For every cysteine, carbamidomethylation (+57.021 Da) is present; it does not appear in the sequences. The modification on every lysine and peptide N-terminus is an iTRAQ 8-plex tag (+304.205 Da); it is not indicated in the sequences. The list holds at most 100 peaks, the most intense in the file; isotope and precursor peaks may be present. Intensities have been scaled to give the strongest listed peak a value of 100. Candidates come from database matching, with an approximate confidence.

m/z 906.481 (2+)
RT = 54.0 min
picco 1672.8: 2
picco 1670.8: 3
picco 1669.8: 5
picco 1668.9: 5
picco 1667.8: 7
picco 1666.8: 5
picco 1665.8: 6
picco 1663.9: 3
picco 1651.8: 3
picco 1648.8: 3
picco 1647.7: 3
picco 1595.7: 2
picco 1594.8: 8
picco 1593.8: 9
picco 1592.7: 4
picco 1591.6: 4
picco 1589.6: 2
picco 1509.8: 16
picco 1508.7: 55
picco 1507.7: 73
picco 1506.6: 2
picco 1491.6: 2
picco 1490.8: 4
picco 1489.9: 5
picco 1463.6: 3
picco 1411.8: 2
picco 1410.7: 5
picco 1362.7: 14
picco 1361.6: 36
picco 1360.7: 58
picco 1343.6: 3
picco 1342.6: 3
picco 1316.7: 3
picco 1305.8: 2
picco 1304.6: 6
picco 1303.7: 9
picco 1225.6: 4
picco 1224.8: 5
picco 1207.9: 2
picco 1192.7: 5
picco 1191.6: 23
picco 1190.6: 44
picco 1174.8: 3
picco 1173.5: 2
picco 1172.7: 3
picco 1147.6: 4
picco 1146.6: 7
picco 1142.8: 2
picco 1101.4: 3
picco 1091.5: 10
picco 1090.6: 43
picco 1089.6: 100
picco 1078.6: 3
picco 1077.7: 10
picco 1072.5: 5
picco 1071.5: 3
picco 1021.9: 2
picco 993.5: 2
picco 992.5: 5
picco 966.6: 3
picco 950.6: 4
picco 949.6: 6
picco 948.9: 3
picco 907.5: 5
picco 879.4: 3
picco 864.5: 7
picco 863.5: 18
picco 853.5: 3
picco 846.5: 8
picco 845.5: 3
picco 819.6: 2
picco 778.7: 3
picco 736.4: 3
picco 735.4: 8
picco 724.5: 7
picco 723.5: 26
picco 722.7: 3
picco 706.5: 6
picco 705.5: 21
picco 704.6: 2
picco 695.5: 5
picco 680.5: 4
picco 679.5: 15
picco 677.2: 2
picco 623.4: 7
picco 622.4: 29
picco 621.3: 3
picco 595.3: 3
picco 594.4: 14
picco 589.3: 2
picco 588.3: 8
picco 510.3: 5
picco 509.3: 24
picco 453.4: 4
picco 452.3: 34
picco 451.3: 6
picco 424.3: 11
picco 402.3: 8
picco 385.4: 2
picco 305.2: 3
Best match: FGLTPEQFGENLR
Confidence: confident, 99%
Next best: nothing close
Molecular formula: C75[13C]7H126N21[15N]O24
Monoisotopic mass: 1810.9521 Da
Share of listed intensity explained: 76%
Bonds covered: 9 of 12
Order not fixed by the main ion series: G9-E10, N11-R13
Annotated peaks: 402.3 is y3; 588.3 is y5; 735.4 is y6; 863.5 is y7; 992.5 is y8; 1089.6 is y9; 1190.6 is y10; 1303.7 is y11; 1360.7 is y12; 452.3 is b1; 509.3 is b2; 622.4 is b3; 723.5 is b4; 949.6 is b6; 1077.7 is b7; 1224.8 is b8; 1410.7 is b10; 845.5 is y7-H2O; 846.5 is y7-NH3; 1071.5 is y9-H2O; 1072.5 is y9-NH3; 1342.6 is y12-H2O; 705.5 is b4-H2O; 1507.7 is b11-NH3; 424.3 is a1; 594.4 is a3; 695.5 is a4; 453.4 is b1 isotope; 510.3 is b2 isotope; 589.3 is y5 isotope; 623.4 is b3 isotope; 706.5 is b4-H2O isotope; 724.5 is b4 isotope; 736.4 is y6 isotope; 864.5 is y7 isotope; 950.6 is b6 isotope; 993.5 is y8 isotope; 1078.6 is b7 isotope; 1090.6 is y9 isotope; 1191.6 is y10 isotope; 1225.6 is b8 isotope; 1304.6 is y11 isotope; 1361.6 is y12 isotope; 1411.8 is b10 isotope; 1508.7 is b11-NH3 isotope

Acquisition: organism=Rattus rattus. Experimental condition: material: INS-1E insulinoma cells; strain: INS-1E. Peptides were generated by digestion with trypsin. Mass spectrometer: LTQ Orbitrap Velos. Fragmentation method: CID. Fragments were measured at unit resolution, so match them within 0.5 m/z.